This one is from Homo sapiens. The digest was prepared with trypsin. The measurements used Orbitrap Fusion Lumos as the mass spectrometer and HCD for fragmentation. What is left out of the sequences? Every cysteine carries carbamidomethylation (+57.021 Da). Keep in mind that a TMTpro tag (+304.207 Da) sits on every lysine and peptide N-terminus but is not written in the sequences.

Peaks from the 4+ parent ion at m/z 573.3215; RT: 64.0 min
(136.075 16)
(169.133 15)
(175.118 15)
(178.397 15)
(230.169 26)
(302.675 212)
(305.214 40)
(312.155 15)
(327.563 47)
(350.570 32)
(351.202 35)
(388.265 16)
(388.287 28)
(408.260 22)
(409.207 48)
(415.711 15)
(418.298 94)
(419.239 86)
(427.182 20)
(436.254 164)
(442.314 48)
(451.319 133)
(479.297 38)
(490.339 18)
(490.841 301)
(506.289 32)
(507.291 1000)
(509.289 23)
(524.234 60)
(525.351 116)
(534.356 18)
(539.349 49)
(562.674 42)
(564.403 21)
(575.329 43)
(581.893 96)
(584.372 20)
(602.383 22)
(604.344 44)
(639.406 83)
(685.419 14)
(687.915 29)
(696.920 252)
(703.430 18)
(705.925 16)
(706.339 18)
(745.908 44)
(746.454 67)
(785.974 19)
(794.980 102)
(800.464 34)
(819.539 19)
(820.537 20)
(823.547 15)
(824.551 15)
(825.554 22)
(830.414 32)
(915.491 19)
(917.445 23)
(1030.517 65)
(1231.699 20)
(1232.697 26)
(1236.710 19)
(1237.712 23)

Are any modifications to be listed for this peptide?
Yes. Modification list: phosphorylation on S9.

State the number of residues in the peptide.
It contains 12 residues.

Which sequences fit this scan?
MAPPVDDLS[Phospho]PKK (0.99)

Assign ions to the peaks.
451.319 (y1); 442.314 (y2²⁺); 490.841 (y3²⁺); 327.563 (y3³⁺); 745.908 (y7²⁺); 436.254 (b1); 507.291 (b2); 604.344 (b3); 800.464 (b5); 915.491 (b6); 1030.517 (b7); 525.351 (y4-H3PO4²⁺); 581.893 (y5-H3PO4²⁺); 639.406 (y6-H3PO4²⁺); 696.920 (y7-H3PO4²⁺); 746.454 (y8-H3PO4²⁺); 794.980 (y9-H3PO4²⁺); 408.260 (a1); 479.297 (a2); 312.155 (int. PVD); 409.207 (int. PPVD); 427.182 (int. PVDD); 524.234 (int. PPVDD); 305.214 (cleaved tag)

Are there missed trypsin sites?
Total missed: 1 (after K11).